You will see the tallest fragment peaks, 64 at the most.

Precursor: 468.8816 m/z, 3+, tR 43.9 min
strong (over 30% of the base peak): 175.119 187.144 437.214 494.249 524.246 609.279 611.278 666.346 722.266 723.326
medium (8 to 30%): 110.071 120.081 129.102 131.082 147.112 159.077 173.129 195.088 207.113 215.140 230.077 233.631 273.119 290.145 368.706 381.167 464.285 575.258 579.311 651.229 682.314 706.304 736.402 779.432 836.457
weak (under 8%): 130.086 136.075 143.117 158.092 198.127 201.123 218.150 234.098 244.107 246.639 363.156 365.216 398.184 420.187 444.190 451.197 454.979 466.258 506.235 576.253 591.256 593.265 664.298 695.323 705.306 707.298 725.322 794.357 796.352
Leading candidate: HGWLDNASSFDR (0.99)
Modified residues: none
Elemental formula: C61H85N19O20
Theoretical neutral mass: 1403.6218 Da
Intensity explained: 55%
Measured neutral mass: 1403.623 Da
Stretches of unproven order: H1-G2
Fragment annotation:
m/z 110.07: immonium H
m/z 120.08: immonium F
m/z 131.08: internal AS-28
m/z 158.09: y1-17
m/z 159.08: internal AS
m/z 175.12: y1
m/z 195.09: b2
m/z 230.08: internal DN
m/z 244.11: internal GW
m/z 273.12: y2-17
m/z 290.15: y2
m/z 363.16: b3-18
m/z 381.17: b3
m/z 420.19: y3-17
m/z 437.21: y3
m/z 466.26: a4
m/z 494.25: b4
m/z 506.24: y4-18
m/z 524.25: y4
m/z 593.27: y5-18
m/z 609.28: b5
m/z 611.28: y5
m/z 664.30: y6-18
m/z 682.31: y6
m/z 695.32: a6
m/z 705.31: b6-18
m/z 723.33: b6
m/z 794.36: b7
m/z 796.35: y7

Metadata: Taxon: Homo sapiens. Fragmentation = HCD.